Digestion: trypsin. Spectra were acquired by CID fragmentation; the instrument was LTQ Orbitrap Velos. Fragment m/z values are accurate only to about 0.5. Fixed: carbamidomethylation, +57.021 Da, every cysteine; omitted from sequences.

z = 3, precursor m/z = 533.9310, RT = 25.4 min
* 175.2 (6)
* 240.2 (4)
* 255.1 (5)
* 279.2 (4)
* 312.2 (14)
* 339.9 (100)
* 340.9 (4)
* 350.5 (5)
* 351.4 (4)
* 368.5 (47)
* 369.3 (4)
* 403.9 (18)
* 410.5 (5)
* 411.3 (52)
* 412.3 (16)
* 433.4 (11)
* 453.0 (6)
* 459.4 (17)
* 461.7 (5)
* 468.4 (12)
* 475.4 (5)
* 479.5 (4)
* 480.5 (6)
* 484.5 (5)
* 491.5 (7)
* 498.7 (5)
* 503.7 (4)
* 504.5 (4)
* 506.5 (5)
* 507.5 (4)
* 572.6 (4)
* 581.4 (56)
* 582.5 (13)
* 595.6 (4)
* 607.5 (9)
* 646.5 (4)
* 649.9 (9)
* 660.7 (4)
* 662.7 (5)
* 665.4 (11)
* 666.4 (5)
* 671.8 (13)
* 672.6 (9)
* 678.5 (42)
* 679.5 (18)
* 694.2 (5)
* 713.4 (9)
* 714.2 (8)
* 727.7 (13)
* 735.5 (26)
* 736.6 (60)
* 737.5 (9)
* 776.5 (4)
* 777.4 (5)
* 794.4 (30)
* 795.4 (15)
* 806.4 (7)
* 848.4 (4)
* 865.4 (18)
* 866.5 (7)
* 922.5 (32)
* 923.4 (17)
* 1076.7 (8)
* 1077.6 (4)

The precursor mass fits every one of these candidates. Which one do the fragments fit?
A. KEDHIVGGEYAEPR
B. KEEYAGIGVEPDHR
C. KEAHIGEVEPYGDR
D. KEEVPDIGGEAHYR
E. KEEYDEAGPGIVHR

E fits best.

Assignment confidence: firm
Fragment ions: 175.2 is y1, 240.2 is b2-H2O, 312.2 is y2, 339.9 is y6++, 368.5 is y7++, 403.9 is y8++, 411.3 is y3, 412.3 is y3 M+1, 433.4 is b7++, 459.4 is y9-H2O++, 461.7 is b8++, 468.4 is y9++, 506.5 is y4-H2O, 581.4 is y5, 582.5 is y5 M+1, 595.6 is b11++, 607.5 is y11++, 665.4 is b5, 666.4 is b5 M+1, 671.8 is y12++, 678.5 is y6, 679.5 is y6 M+1, 713.4 is b13++, 735.5 is y7, 736.6 is y13++, 776.5 is b6-H2O, 777.4 is b6-NH3, 794.4 is b6, 795.4 is b6 M+1, 806.4 is y8, 848.4 is b7-NH3, 865.4 is b7, 866.5 is b7 M+1, 922.5 is b8, 923.4 is b8 M+1, 1076.7 is b10, 1077.6 is b10 M+1